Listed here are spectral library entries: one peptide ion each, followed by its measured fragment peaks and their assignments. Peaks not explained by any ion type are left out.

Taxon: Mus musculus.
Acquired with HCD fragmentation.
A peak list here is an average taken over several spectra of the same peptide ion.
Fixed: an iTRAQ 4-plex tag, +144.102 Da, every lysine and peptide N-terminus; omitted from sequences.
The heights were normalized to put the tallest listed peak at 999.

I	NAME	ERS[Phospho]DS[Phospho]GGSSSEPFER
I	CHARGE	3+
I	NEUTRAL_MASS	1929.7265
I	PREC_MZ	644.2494
#M/Z  I  Annotation
102.055  119  imm(E)
175.119  361  y1
217.133  62  internal PF-CO
245.128  59  internal PF
250.141  104  b3-H3PO4²⁺
274.645  183  y4²⁺
299.130  59  b3²⁺
307.655  294  b4-H3PO4²⁺
356.643  236  b4²⁺
374.173  64  y6-NH3²⁺
391.154  167  b5-H3PO4²⁺
419.664  78  b6-H3PO4²⁺
434.200  66  y3-NH3
448.176  63  b7-H3PO4²⁺
451.231  104  y3
531.257  99  y4-NH3
548.284  999  y4
611.592  259  p-H3PO4³⁺
659.310  54  y5-H2O
677.324  142  y5
764.359  246  y6
851.389  224  y7
938.425  87  y8
1052.463  91  y10
1121.483  117  y11-H3PO4
Posterior probability: 0.99